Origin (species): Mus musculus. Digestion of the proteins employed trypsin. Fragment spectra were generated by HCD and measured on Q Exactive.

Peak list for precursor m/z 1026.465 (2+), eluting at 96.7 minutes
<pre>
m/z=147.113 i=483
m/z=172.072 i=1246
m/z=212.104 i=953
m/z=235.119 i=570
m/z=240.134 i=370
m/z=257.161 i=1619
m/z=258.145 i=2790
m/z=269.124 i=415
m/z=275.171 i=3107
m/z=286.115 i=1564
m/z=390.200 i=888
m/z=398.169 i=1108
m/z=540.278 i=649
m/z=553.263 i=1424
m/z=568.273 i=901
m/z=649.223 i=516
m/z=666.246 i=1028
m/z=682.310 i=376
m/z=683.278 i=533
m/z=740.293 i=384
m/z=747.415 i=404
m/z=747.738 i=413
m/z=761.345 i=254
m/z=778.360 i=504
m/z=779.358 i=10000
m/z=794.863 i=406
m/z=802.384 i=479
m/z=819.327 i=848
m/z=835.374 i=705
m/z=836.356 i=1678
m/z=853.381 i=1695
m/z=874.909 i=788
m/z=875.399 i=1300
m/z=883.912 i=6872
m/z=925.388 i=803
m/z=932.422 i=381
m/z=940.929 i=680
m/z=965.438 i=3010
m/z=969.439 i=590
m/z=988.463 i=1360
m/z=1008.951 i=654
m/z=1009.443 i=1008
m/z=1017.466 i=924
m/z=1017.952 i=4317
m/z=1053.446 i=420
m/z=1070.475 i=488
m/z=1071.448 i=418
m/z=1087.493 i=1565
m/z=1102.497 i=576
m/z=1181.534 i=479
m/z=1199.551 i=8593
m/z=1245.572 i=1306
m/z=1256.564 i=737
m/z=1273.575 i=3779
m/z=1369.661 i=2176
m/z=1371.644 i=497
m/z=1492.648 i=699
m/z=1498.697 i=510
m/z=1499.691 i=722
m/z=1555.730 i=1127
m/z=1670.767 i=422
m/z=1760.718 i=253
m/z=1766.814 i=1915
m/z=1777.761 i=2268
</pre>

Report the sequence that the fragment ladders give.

Since the precursor at m/z 1026.465 has charge 2+, its neutral mass is 2050.915 Da.

y series, C-terminal residue first, counted from water plus a proton (19.018):
y1 147.113: +128.095 = K
y2 275.171: +128.058 = Q
y3 390.200: +115.029 = D
y4 553.263: +163.063 = Y
y5 682.310: +129.047 = E
y6 779.358: +97.048 = P
y7 965.438: +186.080 = W
y8 1102.497: +137.059 = H
y9 1199.551: +97.054 = P
y11 1369.661: +170.110 = a gap that fits A + V, or G + L/I (order open)
y12 1498.697: +129.036 = E
y13 1555.730: +57.033 = G
y15 1766.814: +211.084 = a gap that fits N + P (order open)
Last y ion to whole peptide (MH+): 285.11 = an open gap

Reading the b ions from the N-terminus, with a proton (1.007) as the start:
b2 172.072: +171.065 = a gap that fits G + N (order open)
b3 286.115: +114.043 = N
b(n) 683.278: +397.163 = an open gap
b(n) 740.293: +57.015 = G
b(n) 853.381: +113.088 = L/I
b(n) 1087.493: +234.112 = a gap that fits A + Y, or F + S, or H + P (order open)
b(n) 1273.575: +186.082 = W
b(n) 1777.761: +504.186 = an open gap
Last b ion to MH+ minus water: 256.15 = a gap that fits K + Q (order open)

That gives (171.065 Da)N(211.084 Da)GEGLPHWPEYDQK; these steps do not settle the rest. L stands for leucine or isoleucine, which have the same mass.

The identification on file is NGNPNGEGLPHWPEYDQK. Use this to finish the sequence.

171.065 = NG (calculated 171.064)
211.084 = PN (calculated 211.096)
Calculated mass 2050.913 Da; observed 2050.915 Da.

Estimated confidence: 0.99
Peaks accounted for: y1 at 147.113 | b2 at 172.072 | int. NP at 212.104 | int. PH at 235.119 | y2-H2O at 257.161 | y2-NH3 at 258.145 | int. GNP at 269.124 | y2 at 275.171 | b3 at 286.115 | y3 at 390.200 | int. PNGE at 398.169 | y4 at 553.263 | int. PNGEGL at 568.273 | b7-NH3 at 666.246 | y5 at 682.310 | b7 at 683.278 | b8 at 740.293 | y6-H2O at 761.345 | y13++ at 778.360 | y6 at 779.358 | b9-NH3 at 836.356 | b9 at 853.381 | y15-H2O++ at 874.909 | y15-NH3++ at 875.399 | y15++ at 883.912 | b10-H2O at 932.422 | y16++ at 940.929 | y7 at 965.438 | y17++ at 969.439 | prec-H2O++ at 1017.466 | prec-NH3++ at 1017.952 | b11-NH3 at 1070.475 | b11 at 1087.493 | y8 at 1102.497 | y9-H2O at 1181.534 | y9 at 1199.551 | a12 at 1245.572 | b12 at 1273.575 | y11 at 1369.661 | y12 at 1498.697 | y12 isotope at 1499.691 | y13 at 1555.730 | b16-NH3 at 1760.718 | y15 at 1766.814 | b16 at 1777.761